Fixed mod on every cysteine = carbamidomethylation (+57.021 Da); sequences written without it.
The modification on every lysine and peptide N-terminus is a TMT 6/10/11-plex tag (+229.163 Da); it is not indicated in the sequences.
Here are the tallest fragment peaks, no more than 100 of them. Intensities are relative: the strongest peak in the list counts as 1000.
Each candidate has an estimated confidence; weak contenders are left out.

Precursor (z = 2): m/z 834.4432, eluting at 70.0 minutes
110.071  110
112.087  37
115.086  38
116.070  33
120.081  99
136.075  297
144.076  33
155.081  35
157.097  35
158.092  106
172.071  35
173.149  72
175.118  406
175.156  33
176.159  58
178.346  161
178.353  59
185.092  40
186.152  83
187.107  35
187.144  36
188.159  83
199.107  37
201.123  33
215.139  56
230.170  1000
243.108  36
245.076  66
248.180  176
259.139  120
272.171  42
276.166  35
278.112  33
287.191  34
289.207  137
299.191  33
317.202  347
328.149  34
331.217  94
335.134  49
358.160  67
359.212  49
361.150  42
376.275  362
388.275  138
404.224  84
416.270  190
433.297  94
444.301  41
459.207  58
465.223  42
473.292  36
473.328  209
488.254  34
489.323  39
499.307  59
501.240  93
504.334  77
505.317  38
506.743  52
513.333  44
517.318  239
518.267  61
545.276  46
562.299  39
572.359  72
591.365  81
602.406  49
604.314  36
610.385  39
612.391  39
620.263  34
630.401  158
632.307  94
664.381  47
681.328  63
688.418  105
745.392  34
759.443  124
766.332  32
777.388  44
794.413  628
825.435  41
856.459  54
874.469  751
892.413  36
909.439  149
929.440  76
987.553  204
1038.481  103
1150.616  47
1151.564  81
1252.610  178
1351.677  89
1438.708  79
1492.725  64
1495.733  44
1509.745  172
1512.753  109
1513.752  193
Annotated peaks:
- 112.087: imm(R-17)
- 136.075: imm(Y)
- 144.076: NG-28 internal
- 158.092: y1-17
- 172.071: NG internal
- 175.118: y1
- 187.144: TL-28 internal
- 201.123: VT internal
- 215.139: TL internal
- 230.170: tag ion
- 243.108: NGA internal
- 245.076: ED internal
- 259.139: y2-17
- 276.166: y2
- 278.112: YN internal
- 289.207: a1
- 317.202: b1
- 335.134: YNG internal
- 358.160: LED internal
- 388.275: a2
- 404.224: y4
- 416.270: b2
- 459.207: TLED internal
- 489.323: a3
- 499.307: b3-18
- 501.240: y5-17
- 517.318: b3
- 518.267: y5
- 602.406: a4
- 612.391: b4-18
- 630.401: b4
- 681.328: y6
- 759.443: b5
- 777.388: y7-17
- 794.413: y7
- 825.435: precursor-18^2
- 856.459: b6-18
- 874.469: b6
- 892.413: y8-17
- 909.439: y8
- 987.553: b7
- 1038.481: y9
- 1150.616: b8
- 1151.564: y10
- 1252.610: y11
- 1351.677: y12
Candidate peptides: {"SVTLEDLYNGATR": "almost certain"}
Molecular formula: C69[13C]4H119N18[15N]O25; Calculated mass: 1666.8729 Da; Explained intensity: 63%; Observed mass: 1666.872 Da; Specificity: one end was not made by the enzyme; Order taken from the database: G10-A11

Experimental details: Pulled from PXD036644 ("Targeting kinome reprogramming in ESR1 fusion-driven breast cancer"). The study's record names Homo sapiens and Mus musculus. Experimental condition: material: patient-derived xenograft tumor; clinical group: ER-positive breast cancer; fraction: 04. The digestion used trypsin. MS instrument: LTQ Orbitrap | fragmentation: HCD.